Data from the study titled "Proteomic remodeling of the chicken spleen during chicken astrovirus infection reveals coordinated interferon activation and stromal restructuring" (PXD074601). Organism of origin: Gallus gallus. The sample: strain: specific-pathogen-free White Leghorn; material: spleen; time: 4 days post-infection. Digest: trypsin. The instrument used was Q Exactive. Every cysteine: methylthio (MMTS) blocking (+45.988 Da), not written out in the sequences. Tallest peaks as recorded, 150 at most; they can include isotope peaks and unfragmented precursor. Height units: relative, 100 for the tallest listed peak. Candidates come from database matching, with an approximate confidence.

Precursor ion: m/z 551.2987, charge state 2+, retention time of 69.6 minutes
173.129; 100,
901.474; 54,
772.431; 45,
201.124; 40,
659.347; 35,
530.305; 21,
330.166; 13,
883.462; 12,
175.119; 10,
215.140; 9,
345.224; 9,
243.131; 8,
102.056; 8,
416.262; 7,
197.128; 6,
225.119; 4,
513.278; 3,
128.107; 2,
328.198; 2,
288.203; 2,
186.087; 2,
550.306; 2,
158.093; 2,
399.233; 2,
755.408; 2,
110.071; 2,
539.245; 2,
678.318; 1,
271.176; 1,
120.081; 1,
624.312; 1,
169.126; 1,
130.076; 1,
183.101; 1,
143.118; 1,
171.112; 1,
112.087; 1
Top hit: SLELENAGLR 99%
PTMs: none
Molecular formula: C46H80N14O17
Theoretical neutral mass: 1100.5826 Da
Mass error: +0.2 ppm
Explained intensity: 90%
Bonds covered: 8 of 9
Fragment matches:
102.056: immonium E
112.087: immonium R-NH3
143.118: int(GL-CO)
158.093: y1-NH3
171.112: int(GL)
173.129: a2
175.119: y1
186.087: int(NA)
201.124: b2
271.176: y2-NH3
288.203: y2
328.198: y3-NH3
330.166: b3
345.224: y3
399.233: y4-NH3
416.262: y4
513.278: y5-NH3
530.305: y5
659.347: y6
755.408: y7-NH3
772.431: y7
883.462: y8-H2O
901.474: y8